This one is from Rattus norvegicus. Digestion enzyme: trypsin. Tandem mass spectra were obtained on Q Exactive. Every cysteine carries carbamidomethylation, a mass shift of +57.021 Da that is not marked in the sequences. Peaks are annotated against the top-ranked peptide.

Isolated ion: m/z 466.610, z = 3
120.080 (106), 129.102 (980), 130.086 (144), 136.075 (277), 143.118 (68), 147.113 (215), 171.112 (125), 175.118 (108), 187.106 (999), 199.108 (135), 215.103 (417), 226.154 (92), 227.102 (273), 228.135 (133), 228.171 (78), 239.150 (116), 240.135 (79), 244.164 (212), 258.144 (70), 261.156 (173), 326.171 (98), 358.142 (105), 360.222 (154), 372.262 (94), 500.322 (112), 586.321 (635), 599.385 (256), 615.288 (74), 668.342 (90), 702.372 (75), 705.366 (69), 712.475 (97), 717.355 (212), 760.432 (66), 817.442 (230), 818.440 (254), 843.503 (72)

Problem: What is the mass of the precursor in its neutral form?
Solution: The value is 1396.808 Da, the product of (m/z − 1.00728) and 3.

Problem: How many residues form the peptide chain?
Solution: 12 residues long.

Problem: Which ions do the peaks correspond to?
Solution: 129.102 -> y1-H2O; 130.086 -> y1-NH3; 147.113 -> y1; 226.154 -> y2-H2O; 228.171 -> b2; 244.164 -> y2; 372.262 -> y3; 500.322 -> y4; 599.385 -> y5; 668.342 -> b6-H2O; 712.475 -> y6; 843.503 -> y7

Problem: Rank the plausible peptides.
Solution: VKTPEMIVQKPK
Assignment confidence: 99%

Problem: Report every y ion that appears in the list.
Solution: y1, y2, y3, y4, y5, y6 and y7.